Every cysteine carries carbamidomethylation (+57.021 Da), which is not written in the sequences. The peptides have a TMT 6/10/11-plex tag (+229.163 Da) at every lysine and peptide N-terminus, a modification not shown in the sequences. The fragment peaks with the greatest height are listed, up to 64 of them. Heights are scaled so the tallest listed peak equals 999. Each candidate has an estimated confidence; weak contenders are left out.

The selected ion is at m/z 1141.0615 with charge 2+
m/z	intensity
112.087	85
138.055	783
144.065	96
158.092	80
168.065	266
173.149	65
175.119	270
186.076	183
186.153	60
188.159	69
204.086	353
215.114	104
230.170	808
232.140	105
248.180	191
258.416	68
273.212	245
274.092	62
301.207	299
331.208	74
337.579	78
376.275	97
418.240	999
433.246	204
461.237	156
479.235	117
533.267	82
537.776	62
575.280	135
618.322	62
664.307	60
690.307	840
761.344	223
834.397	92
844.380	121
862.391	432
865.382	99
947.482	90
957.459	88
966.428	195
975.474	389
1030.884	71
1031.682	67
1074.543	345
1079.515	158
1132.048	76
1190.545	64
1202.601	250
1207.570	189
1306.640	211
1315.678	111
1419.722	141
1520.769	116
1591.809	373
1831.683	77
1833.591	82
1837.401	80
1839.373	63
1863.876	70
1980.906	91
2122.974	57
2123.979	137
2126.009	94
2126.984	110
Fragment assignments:
mz,ion
175.119,y1
232.140,y2
331.208,y3
418.240,y4
533.267,y5
664.307,y6
865.382,y8
966.428,y9
1079.515,y10
1207.570,y11
1306.640,y12
1419.722,y13
1520.769,y14
1591.809,y15
1980.906,y18
301.207,b1
461.237,b2
575.280,b3
690.307,b4
761.344,b5
862.391,b6
975.474,b7
1074.543,b8
1202.601,b9
1315.678,b10
1863.876,b15
158.092,y1-NH3
215.114,y2-NH3
1190.545,y11-NH3
844.380,b6-H2O
957.459,b7-H2O
273.212,a1
433.246,a2
834.397,a6
947.482,a7
1132.048,precursor-H2O++
112.087,R-NH3 immonium
230.170,cleaved tag
First choice: ACNDATLVQITSNMDSVGR (prob. 99%)
Chemical formula: C89[13C]4H158N27[15N]O34S2; Monoisotopic mass: 2280.1041 Da; Precursor mass error: +1.9 ppm; Matched intensity: 71%; Cleavages seen: 17 of 18; Species: Mus musculus; Neutral mass: 2280.108 Da

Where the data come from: Sample from Mus musculus. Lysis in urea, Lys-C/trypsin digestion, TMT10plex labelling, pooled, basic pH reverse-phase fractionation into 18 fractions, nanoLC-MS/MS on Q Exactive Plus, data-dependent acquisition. Recorded for this sample: material: primary lung fibroblasts; tmt channels: control, hypoosmotic, hyperosmotic, low temperature, high temperature (duplicates) mixed in one run. Digestion of the proteins employed trypsin. Precursors were fragmented using HCD.